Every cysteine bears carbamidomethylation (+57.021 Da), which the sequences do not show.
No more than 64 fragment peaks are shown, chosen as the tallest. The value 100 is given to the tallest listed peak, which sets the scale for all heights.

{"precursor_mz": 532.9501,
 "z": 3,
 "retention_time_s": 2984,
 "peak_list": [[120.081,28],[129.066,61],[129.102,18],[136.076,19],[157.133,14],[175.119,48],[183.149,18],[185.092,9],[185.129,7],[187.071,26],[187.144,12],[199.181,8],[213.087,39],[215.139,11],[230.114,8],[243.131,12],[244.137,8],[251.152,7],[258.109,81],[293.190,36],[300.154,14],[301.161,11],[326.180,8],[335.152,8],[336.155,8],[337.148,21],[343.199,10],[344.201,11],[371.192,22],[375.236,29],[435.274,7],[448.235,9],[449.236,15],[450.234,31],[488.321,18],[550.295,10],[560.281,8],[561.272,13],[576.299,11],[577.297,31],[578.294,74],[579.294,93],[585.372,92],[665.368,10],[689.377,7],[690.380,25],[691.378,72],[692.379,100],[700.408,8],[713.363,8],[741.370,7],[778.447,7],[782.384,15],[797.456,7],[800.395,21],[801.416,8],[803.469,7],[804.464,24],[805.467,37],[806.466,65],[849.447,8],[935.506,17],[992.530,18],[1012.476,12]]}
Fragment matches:
mz,ion
585.372,y5
175.119,y1
293.190,y5++
375.236,y3
800.395,b7
136.076,Imm-Y
488.321,y4
782.384,b7-H2O
157.133,a2
1012.476,b9
550.295,b5
713.363,b6
700.408,y6
435.274,b4
797.456,y7
185.129,b2
Best candidate: AILHN[Deamidated]YSPDPITVR
Confidence: very strong, 98%
Chemical formula: C72H113N19O22 | Calculated mass: 1595.8308 Da | Bond coverage: 10 of 13 | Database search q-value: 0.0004 | Measured neutral mass: 1595.828 Da

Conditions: Sample organism: Dicentrarchus labrax. Sample details: material: blood serum. Peptides were produced with trypsin as the protease. Acquisition was done on Orbitrap Exploris 480.